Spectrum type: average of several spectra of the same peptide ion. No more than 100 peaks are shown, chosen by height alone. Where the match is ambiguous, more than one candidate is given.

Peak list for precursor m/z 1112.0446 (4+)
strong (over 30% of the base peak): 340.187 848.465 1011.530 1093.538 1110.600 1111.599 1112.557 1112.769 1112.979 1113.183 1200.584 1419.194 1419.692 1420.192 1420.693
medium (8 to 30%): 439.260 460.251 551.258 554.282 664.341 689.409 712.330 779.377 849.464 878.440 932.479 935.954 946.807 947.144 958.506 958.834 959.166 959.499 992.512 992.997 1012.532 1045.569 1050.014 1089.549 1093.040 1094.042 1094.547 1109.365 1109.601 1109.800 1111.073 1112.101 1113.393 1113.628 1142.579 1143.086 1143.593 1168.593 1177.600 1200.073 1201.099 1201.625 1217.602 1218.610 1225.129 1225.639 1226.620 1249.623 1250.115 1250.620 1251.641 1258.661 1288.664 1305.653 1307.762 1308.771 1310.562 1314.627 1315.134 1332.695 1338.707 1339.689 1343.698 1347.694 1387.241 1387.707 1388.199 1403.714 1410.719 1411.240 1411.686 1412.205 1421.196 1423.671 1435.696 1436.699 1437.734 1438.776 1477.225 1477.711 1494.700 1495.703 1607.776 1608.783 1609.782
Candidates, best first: {"IAPIFFN[Deamidated]TM[Oxidation]EDAGALPIEVDVSNLNM[Oxidation]GDVIDVYPYKGEVR": "medium", "IAPIFFNTM[Oxidation]EDAGALPIEVDVSN[Deamidated]LNM[Oxidation]GDVIDVYPYKGEVR": "very low"}
Same sequence; the site is what is uncertain.
From protein: Aconitate hydratase B (acnB, P36683)
Protein positions: 278-317
Taxon: Escherichia coli
Assigned peaks (best match):
340.187,internal PIE
439.260,internal PIEV
460.251,y4
554.282,internal PIEVD
689.409,b6
848.465,y7
849.464,y7 13C
935.954,y16 2+
992.512,y17 2+
992.997,y17 2+ 13C
1011.530,y8
1012.532,y8 13C
1093.040,y19 2+
1093.538,y19 2+ 13C
1094.042,y19 2+ 13C2
1094.547,y19 2+ 13C3
1142.579,y20 2+
1143.086,y20 2+ 13C
1143.593,y20 2+ 13C2
1200.073,y21 2+
1200.584,y21 2+ 13C
1201.099,y21 2+ 13C2
1225.639,y10
1249.623,y22 2+
1250.115,y22 2+ 13C
1250.620,y22 2+ 13C2
1305.653,y23-NH3 2+
1338.707,y11
1339.689,y11 13C
1410.719,y25-NH3 2+
1411.240,y25-NH3 2+ 13C
1419.194,y25 2+
1419.692,y25 2+ 13C
1420.192,y25 2+ 13C2
1420.693,y25 2+ 13C3
1437.734,y12

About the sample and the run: Species sampled: Escherichia coli. Method used for fragmentation: HCD.